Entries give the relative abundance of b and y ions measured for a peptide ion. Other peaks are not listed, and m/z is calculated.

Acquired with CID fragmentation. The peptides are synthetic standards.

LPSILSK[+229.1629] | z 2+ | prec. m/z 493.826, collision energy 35
211.1441	7	b2+
298.1761	15	b3+
345.2416	3	y4++
376.2757	38	y1+
411.2602	32	b4+
437.2840	66	y6++
463.3078	100	y2+
524.3442	13	b5+
576.3918	62	y3+
611.3763	4	b6+
689.4759	7	y4+
776.5079	8	y5+

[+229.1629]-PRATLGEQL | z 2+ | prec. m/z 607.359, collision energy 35
260.1605	3	y2+
328.2081	2	b4++
384.7501	4	b5++
413.2608	6	b6++
477.7821	51	b7++
483.3241	6	b2+
541.8114	100	b8++
554.3612	3	b3+
559.3086	7	y5+
655.4089	4	b4+
660.3563	1	y6+
731.3934	2	y7+
768.4929	8	b5+
825.5144	7	b6+
887.4945	1	y8+
954.5570	25	b7+
1082.6156	3	b8+

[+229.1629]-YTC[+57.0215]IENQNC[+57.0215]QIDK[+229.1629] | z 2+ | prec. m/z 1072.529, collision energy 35
376.2757	86	y1+
393.2336	17	b1+
491.3027	31	y2+
494.2812	15	b2+
503.7631	1	y6++
604.3867	20	y3+
654.3119	46	b3+
732.4453	14	y4+
745.8772	1	y10++
767.3959	36	b4+
876.4163	3	y12++
892.4760	28	y5+
896.4385	92	b5+
1006.5189	49	y6+
1010.4814	39	b6+
1134.5775	17	y7+
1138.5400	32	b7+
1248.6204	74	y8+
1252.5830	25	b8+
1377.6630	50	y9+
1412.6136	10	b9+
1490.7471	18	y10+
1540.6721	22	b10+
1650.7777	20	y11+
1653.7562	25	b11+
1751.8254	49	y12+
1768.7832	100	b12+

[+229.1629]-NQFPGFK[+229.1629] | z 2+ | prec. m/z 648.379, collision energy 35
344.2131	14	b1+
376.2757	11	y1+
472.2717	37	b2+
476.7763	1	y6++
523.3442	6	y2+
580.3656	9	y3+
619.3401	66	b3+
677.4184	100	y4+
716.3929	2	b4+
773.4144	4	b5+
824.4868	25	y5+
920.4828	8	b6+
952.5453	8	y6+

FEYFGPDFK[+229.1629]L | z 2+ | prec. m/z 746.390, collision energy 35
277.1183	7	b2+
424.7576	3	y5++
440.1816	17	b3+
453.2683	5	y6++
489.3598	9	y2+
526.8026	13	y7++
587.2500	9	b4+
608.3342	35	y8++
636.4282	8	y3+
644.2715	13	b5+
672.8555	11	y9++
680.8424	100	b9++
848.5079	28	y5+
856.3512	2	b7+
905.5294	41	y6+
1003.4196	4	b8+
1052.5978	18	y7+
1215.6611	3	y8+

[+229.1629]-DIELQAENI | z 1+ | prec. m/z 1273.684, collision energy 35
458.2812	10	b2+
587.3238	43	b3+
700.4079	39	b4+
828.4664	83	b5+
899.5035	60	b6+
929.4938	2	y8+
1028.5461	100	b7+
1142.5891	71	b8+

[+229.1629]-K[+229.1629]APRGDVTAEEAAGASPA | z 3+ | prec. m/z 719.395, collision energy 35
274.1397	4	y3+
473.2354	1	y6+
542.3374	3	b6++
642.3954	3	b8++
677.9140	2	b9++
742.4353	2	b10++
806.9566	7	b11++
842.4752	16	b12++
877.9937	12	b13++
906.5045	12	b14++
942.0230	53	b15++
985.5390	100	b16++